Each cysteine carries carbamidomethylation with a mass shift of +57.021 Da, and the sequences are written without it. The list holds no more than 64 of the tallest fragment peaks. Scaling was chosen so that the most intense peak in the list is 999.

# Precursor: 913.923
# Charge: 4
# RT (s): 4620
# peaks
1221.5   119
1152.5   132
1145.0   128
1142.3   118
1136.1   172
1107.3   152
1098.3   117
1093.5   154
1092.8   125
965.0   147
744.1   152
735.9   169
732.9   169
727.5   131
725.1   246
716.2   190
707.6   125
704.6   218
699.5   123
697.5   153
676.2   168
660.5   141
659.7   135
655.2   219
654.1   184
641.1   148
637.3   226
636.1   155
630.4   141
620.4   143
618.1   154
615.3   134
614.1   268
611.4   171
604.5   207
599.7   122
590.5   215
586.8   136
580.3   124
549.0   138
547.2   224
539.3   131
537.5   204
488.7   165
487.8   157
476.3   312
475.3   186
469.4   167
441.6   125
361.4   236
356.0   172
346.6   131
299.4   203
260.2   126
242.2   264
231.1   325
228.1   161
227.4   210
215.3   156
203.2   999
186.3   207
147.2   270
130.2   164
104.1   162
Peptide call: MVDEDQDEEEEKDSILGQLQNLQNM[Oxidation]DLDTIK selected as M+1
Estimated confidence: 80%
Peak assignments:
m/z 147.2: y(1) +K
m/z 260.2: y(2) +I
m/z 361.4: y(3) +T
m/z 476.3: y(4) +D
m/z 704.6: y(6) +DL
m/z 1093.5: y(9) +QNM[Oxidation]
m/z 725.1: y(12)++ +QNL
m/z 1152.5: y(20)++
m/z 231.1: b(2) +MV
m/z 475.3: b(4) +DE
m/z 130.2: y(1)-NH3
m/z 242.2: y(2)-H2O
m/z 203.2: a(2)
m/z 104.1: M immonium

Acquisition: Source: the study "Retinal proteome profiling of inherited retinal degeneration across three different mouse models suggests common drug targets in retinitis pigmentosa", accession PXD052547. The sample was obtained from Mus musculus. Digestion protease: trypsin. The peptide ions were fragmented by HCD; the mass spectrometer was Orbitrap Fusion Lumos. MS2 resolution: low (0.5 m/z tolerance).